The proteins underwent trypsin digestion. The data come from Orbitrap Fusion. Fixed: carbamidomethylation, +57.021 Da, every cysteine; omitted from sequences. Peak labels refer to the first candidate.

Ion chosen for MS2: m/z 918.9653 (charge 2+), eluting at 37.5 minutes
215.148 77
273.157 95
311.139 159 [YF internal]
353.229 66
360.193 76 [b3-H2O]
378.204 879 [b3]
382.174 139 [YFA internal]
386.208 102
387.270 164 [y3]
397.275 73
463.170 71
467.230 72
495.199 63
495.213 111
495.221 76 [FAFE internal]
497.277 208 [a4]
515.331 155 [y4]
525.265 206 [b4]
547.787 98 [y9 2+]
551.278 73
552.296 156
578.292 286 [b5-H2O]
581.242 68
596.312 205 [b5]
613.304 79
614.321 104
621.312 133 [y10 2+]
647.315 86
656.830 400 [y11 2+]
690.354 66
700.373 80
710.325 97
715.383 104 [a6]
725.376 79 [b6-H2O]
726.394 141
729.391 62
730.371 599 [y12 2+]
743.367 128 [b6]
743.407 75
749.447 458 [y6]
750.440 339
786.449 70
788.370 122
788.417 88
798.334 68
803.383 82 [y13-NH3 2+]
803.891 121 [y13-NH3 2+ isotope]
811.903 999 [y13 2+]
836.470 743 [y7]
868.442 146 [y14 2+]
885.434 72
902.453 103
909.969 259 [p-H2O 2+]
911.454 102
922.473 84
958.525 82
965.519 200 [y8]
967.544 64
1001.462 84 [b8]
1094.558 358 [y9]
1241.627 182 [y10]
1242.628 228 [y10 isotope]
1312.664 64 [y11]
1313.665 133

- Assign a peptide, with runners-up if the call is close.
  TIYFAFEESPHQLVR
Conf.: secure, 99%
Close rivals: none found

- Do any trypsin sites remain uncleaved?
  The peptide contains none.

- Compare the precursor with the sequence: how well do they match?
  With a calculated m/z of 918.9676, the error comes to -2.5 ppm.

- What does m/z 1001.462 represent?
  That peak, m/z 1001.462, is b8: the first 8 residues (TIYFAFEE), charge 1+.

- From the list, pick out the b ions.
  b3, b4, b5, b6 and b8.